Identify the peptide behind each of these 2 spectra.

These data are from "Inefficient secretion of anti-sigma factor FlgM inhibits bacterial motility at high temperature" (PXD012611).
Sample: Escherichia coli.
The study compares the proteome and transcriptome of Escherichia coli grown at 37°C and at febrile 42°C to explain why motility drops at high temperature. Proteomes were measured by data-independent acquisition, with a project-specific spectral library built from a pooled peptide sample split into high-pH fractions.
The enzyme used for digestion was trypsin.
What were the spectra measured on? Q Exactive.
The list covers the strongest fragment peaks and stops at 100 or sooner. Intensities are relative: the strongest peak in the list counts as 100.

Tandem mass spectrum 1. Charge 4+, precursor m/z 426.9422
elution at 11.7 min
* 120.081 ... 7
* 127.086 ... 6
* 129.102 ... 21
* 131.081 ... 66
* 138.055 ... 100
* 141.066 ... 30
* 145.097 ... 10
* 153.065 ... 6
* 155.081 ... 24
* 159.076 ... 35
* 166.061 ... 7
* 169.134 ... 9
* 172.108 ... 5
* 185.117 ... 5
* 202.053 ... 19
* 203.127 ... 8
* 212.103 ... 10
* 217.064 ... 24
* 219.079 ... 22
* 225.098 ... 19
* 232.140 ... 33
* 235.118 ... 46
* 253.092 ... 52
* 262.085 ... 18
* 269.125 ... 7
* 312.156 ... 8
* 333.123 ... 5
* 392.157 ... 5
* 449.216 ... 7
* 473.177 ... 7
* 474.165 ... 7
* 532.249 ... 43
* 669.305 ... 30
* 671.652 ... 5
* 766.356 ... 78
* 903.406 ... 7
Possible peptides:
- GTAM[Oxidation]NPVDHPHGGGEGR (confidence 90%)
Molecular formula: C68H105N25O25S
Theoretical neutral mass: 1703.7434 Da
Mass error: -2.2 ppm
Protein match: Large ribosomal subunit protein uL2 (rplB, P60424)
Species: Escherichia coli
Ions assigned: {"232.140": "y2", "532.249": "y6", "669.305": "y7", "766.356": "y8", "159.076": "b2", "141.066": "b2-H2O", "212.103": "b3-H2O", "473.177": "b5-H2O", "474.165": "b5-NH3", "131.081": "a2", "219.079": "int(AM[Oxidation])", "225.098": "int(DH-CO)", "235.118": "int(HP)", "253.092": "int(DH)", "262.085": "int(M[Oxidation]N)", "312.156": "int(PVD)", "333.123": "int(AM[Oxidation]N)", "449.216": "int(PVDH)"}

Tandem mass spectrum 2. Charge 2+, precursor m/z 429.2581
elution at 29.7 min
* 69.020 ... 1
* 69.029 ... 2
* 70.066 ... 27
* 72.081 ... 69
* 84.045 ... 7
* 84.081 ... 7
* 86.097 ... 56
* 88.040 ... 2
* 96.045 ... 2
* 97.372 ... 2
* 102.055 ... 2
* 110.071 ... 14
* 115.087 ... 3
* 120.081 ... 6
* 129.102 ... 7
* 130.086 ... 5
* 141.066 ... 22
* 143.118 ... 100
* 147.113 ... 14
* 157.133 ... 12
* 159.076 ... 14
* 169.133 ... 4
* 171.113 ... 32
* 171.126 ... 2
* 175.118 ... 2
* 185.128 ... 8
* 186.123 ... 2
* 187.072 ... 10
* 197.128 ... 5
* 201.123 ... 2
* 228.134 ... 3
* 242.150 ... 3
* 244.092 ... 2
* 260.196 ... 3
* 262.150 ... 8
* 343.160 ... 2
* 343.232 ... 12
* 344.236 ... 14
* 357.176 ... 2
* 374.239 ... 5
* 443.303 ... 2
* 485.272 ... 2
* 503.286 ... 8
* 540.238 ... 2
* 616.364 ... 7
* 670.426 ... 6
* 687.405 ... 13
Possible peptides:
- AVAIENLK (confidence 99%)
Molecular formula: C38H68N10O12
Theoretical neutral mass: 856.5018 Da
Mass error: -0.2 ppm
Protein match: ATP-dependent 6-phosphofructokinase isozyme 1 (pfkA, P0A797)
Species: Escherichia coli
Ions assigned: {"147.113": "y1", "260.196": "y2", "374.239": "y3", "503.286": "y4", "616.364": "y5", "687.405": "y6", "171.113": "b2", "242.150": "b3", "129.102": "y1-H2O", "130.086": "y1-NH3", "485.272": "y4-H2O", "143.118": "a2", "157.133": "int(AI-CO)", "185.128": "int(AI)", "228.134": "int(NL)", "244.092": "int(EN)", "357.176": "int(IEN)", "72.081": "immonium V", "84.045": "immonium E-H2O", "84.081": "immonium K-NH3", "86.097": "immonium L/I", "102.055": "immonium E"}